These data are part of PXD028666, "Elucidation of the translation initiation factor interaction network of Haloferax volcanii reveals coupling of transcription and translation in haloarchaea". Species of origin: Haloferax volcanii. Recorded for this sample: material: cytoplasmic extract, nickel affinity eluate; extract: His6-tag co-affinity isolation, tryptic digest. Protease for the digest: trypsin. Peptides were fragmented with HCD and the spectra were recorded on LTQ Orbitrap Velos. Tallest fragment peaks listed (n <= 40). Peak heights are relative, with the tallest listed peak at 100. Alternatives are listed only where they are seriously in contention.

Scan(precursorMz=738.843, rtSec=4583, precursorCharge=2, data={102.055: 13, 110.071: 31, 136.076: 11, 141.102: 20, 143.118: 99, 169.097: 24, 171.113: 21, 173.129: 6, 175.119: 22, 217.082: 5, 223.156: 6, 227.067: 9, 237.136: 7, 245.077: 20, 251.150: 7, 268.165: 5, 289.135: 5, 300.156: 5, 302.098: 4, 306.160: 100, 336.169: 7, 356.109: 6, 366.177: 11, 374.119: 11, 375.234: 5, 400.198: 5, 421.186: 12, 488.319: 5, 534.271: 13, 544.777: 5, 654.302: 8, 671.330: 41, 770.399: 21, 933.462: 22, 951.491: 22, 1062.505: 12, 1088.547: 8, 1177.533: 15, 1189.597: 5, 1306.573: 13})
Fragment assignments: 175.119 -> y(1), 306.160 -> y(2), 421.186 -> y(3), 534.271 -> y(4), 671.330 -> y(5), 770.399 -> y(6), 933.462 -> y(7), 1062.505 -> y(8), 1177.533 -> y(9), 1306.573 -> y(10), 171.113 -> b(2), 300.156 -> b(3), 289.135 -> y(2)-NH3, 654.302 -> y(5)-NH3, 143.118 -> a(2), 217.082 -> internal ED-CO, 223.156 -> internal HL-CO, 227.067 -> internal ED-H2O, 237.136 -> internal VH, 245.077 -> internal ED, 251.150 -> internal HL, 356.109 -> internal EDE-H2O, 366.177 -> internal HLD, 374.119 -> internal EDE, 400.198 -> internal YVH, 102.055 -> imm E, 110.071 -> imm H, 136.076 -> imm Y
Leading candidate: GIEDEYVHLDMR (0.99)
Modifications: none; Elemental formula: C63H97N17O22S; Observed mass: 1475.671 Da